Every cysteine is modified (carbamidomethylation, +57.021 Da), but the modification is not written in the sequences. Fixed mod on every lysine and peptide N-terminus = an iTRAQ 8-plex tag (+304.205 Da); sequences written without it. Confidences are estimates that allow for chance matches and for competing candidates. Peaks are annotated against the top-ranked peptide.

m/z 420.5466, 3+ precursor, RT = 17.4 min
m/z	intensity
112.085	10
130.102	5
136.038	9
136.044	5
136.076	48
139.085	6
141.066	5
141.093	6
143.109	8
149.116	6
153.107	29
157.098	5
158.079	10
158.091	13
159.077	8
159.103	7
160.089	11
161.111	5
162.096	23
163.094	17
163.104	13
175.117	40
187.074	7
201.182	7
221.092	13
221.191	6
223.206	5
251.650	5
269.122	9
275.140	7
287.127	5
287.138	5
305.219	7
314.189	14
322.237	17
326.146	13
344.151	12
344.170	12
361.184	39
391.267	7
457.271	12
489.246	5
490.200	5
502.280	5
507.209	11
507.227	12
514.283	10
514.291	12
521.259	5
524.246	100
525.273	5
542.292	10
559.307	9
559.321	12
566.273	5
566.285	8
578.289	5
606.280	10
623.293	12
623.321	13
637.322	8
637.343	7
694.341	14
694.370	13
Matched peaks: 112.085 Imm-R-NH3, 136.076 Imm-Y, 158.091 y1-NH3, 175.117 y1, 221.092 int(YG), 287.138 y2-NH3, 344.151 y3-NH3, 361.184 y3, 391.267 a1, 507.227 y4-NH3, 524.246 y4, 559.307 b3-CH4SO, 566.285 b2, 606.280 b3-NH3, 623.321 b3, 637.322 y5, 694.341 y6
Peptide: NM(+15.99)GLYGER (very high)
PTMs: oxidation on M2
Molecular formula: C46[13C]7H86N15[15N]O17S
Theoretical neutral mass: 1258.6283 Da
Share of listed intensity explained: 46%
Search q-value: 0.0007
Taxon: Felis catus
Residues the ladder does not order: N1-M2, G6-E7

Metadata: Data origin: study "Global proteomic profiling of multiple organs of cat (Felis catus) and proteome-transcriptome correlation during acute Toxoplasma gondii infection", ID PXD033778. The material is from Felis catus. The proteins had been digested by trypsin. Spectra from TripleTOF 5600.